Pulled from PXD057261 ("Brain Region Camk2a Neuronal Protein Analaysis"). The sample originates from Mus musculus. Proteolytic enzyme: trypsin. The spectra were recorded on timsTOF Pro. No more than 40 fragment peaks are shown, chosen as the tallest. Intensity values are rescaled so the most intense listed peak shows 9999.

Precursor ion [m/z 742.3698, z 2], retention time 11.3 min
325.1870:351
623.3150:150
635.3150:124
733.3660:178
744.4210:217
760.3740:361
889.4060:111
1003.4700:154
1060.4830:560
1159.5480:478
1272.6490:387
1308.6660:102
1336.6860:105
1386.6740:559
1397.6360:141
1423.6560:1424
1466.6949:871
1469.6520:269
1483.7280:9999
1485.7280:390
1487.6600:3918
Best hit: PNIVGNEHYDVAR
Confidence: 99%
Chemical formula: C64H98N20O21; Matched intensity: 64%; Cleavages seen: 8 of 12; Taxon: Mus musculus; Precursor neutral mass: 1482.725 Da; Termini: one end was not made by the enzyme; Residues the ladder does not order: Y9-R13
Fragment annotation:
325.1870:351 (b3)
623.3150:150 (y5)
635.3150:124 (?)
733.3660:178 (precursor-H2O 2+)
744.4210:217 (?)
760.3740:361 (y6)
889.4060:111 (y7)
1003.4700:154 (y8)
1060.4830:560 (y9)
1159.5480:478 (y10)
1272.6490:387 (y11)
1308.6660:102 (?)
1336.6860:105 (?)
1386.6740:559 (y12)
1397.6360:141 (?)
1423.6560:1424 (?)
1466.6949:871 (?)
1469.6520:269 (?)
1483.7280:9999 (precursor)
1485.7280:390 (?)
1487.6600:3918 (?)